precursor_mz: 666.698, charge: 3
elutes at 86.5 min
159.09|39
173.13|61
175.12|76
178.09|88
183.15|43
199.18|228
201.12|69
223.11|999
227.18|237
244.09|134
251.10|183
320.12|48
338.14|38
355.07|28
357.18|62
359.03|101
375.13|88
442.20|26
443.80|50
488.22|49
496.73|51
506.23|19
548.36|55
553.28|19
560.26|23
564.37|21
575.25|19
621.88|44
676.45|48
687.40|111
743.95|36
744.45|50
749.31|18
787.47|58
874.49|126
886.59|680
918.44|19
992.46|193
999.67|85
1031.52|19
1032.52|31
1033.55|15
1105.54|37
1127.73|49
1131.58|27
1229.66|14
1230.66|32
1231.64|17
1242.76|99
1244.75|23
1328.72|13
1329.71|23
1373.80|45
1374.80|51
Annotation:
y1 +R	175.12
y4 +FLI	548.36
y5 +K	676.45
y7 +PI	886.59
y7++	443.80
y8 +I	999.67
y9 +Q	1127.73
y9++	564.37
y10 +D	1242.76
y10++	621.88
y11 +M	1373.80
y11++	687.40
y12++ +L	743.95
y13++ +S	787.47
y15++ +SS	874.49
b2 +SY	251.10
b3 +S	338.14
b3-H2O	320.12
a2	223.11
int(SL-CO)	173.13
int(LI-CO)	199.18
int(SL)	201.12
int(LI)	227.18
int(DQ)	244.09
int(DQI)	357.18
int(MDQ)	375.13
int(LMDQ)	488.22
y12++ M+1	744.45
y11 M+1	1374.80
Best hit: SYSSSLMDQIPIKFLIR
Probability correct: 0.99
Formula: C91H148N22O26S | Calculated mass: 1997.0656 Da | Explained intensity: 81% | Bond coverage: 12 of 16 | Protein: Integrator complex subunit 2 (Ints2, Q80UK8) | Position in protein: 671-687 | Protein's organism: Mus musculus | Observed mass: 1997.072 Da

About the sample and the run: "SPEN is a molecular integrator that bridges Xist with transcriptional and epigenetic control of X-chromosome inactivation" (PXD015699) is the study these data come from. Source species: Mus musculus. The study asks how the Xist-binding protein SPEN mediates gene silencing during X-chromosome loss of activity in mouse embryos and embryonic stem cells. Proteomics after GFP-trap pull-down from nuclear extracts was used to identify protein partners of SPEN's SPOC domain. Sample details: material: nuclear extract; extract: GFP-trap immunoprecipitate. Digestion of the proteins employed trypsin. MS/MS on Q Exactive HF-X, fragmentation by HCD.